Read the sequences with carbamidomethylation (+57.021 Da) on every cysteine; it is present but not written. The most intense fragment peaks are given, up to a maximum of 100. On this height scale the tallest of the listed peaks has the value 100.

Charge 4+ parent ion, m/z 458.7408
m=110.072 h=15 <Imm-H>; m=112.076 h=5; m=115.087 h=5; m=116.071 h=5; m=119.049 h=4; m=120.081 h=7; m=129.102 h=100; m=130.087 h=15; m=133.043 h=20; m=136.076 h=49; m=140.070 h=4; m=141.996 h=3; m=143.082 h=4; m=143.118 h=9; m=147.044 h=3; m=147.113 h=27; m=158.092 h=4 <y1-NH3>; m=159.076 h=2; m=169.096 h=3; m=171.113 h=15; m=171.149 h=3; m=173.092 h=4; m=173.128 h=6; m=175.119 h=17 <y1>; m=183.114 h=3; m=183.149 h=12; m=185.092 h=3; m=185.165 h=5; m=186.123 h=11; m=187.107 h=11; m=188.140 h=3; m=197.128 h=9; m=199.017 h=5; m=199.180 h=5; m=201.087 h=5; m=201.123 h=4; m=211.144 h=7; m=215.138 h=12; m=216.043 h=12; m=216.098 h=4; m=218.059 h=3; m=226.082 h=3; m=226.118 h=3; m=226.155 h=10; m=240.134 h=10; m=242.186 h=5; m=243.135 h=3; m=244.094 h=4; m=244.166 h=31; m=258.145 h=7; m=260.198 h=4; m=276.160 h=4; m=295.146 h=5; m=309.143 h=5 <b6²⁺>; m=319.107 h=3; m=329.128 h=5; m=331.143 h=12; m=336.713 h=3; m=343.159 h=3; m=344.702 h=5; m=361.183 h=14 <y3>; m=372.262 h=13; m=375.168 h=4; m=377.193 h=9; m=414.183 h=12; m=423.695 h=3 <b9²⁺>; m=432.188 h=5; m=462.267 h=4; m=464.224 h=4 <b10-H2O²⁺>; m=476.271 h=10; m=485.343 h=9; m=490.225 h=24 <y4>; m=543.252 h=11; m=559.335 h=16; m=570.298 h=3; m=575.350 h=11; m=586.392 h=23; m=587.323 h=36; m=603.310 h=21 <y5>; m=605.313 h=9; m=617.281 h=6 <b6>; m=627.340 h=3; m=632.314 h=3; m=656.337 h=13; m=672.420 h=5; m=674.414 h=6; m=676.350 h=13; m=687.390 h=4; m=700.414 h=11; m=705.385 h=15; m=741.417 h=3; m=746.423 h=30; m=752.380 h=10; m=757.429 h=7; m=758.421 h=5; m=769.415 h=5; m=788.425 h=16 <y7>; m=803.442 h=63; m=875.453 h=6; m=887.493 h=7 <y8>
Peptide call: GGDHIHAGTVVGKLEGER
Match confidence: strong, 90%
Molecular formula: C77H126N26O26; Calculated mass: 1830.9337 Da; Precursor mass error: +0.2 ppm; Cleavages seen: 8 of 17; Neutral mass: 1830.934 Da; Stretches of unproven order: G1-H6, A7-T9, G12-K13, G16-E17

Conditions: Sample source (organism): Brachypodium distachyon. The sample: material: leaf; health: healthy; extract: co-immunoprecipitation eluate, in-gel trypsin digest. Digest: trypsin. Instrument for these spectra: Q Exactive HF. Fragment peaks have been charge-reduced to 1+ wherever their charge could be determined.